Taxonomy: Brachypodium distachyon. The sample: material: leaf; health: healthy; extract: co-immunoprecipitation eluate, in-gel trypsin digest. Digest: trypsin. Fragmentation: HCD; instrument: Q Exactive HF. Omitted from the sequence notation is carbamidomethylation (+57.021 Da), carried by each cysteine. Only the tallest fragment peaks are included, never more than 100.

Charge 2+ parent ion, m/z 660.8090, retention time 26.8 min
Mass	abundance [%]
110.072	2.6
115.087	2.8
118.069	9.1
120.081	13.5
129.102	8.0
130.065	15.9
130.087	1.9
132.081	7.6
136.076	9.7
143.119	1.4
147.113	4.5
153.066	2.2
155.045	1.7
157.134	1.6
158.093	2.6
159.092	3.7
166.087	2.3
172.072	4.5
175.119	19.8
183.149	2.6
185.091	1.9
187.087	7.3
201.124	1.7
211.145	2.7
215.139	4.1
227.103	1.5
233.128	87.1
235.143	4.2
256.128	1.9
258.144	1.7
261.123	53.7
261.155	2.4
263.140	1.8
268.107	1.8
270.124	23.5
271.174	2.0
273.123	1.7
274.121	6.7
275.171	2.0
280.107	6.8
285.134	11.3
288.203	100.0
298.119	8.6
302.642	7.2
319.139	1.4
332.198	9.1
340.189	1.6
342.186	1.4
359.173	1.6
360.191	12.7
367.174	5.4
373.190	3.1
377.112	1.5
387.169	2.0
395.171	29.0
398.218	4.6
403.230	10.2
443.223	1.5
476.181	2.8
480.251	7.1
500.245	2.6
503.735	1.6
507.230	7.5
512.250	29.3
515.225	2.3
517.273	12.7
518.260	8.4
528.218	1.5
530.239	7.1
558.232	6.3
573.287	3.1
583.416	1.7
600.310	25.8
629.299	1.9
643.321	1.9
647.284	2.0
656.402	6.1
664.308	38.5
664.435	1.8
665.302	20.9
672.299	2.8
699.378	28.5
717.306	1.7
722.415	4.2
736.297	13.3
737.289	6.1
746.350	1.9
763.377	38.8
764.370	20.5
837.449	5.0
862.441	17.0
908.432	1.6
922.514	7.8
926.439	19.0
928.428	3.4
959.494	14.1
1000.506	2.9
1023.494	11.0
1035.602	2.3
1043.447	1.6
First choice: (pyro)-QWPYVM(ox)NDLR
P(correct): 99%
Not ruled out: none close
Calculated mass: 1319.5969 Da
Matched intensity: 71%
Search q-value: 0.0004
Protein's organism: Brachypodium distachyon
Measured neutral mass: 1319.603 Da
Stretches of unproven order: Q1-W2
Fragment matches: y1+ (175.119) | y2+ (288.203) | y3+ (403.230) | y4+ (517.273) | y5+ (664.308) | y6+ (763.377) | y7+ (926.439) | y8+ (1023.494) | y8++ (512.250) | b2+ (298.119) | b3+ (395.171) | b4+ (558.232) | y1-NH3+ (158.093) | y2-NH3+ (271.174) | y4-NH3+ (500.245) | y5-CH4SO+ (600.310) | y5-NH3+ (647.284) | y6-CH4SO+ (699.378) | y6-NH3+ (746.350) | y6-H2O++ (373.190) | y7-CH4SO+ (862.441) | y7-H2O+ (908.432) | y8-CH4SO+ (959.494) | y8-CH4SO++ (480.251) | y8-NH3++ (503.735) | b2-H2O+ (280.107) | a2+ (270.124) | a3+ (367.174) | a4+ (530.239) | internal-PY-CO (233.128) | internal-YV-CO (235.143) | internal-PY (261.123) | internal-YV (263.140) | internal-PYV (360.191) | internal-M(ox)ND (377.112) | internal-VM(ox)ND (476.181) | internal-PYVM(ox) (507.230) | internal-PYVM(ox)ND (736.297) | immonium Y (136.076) | immonium W (159.092)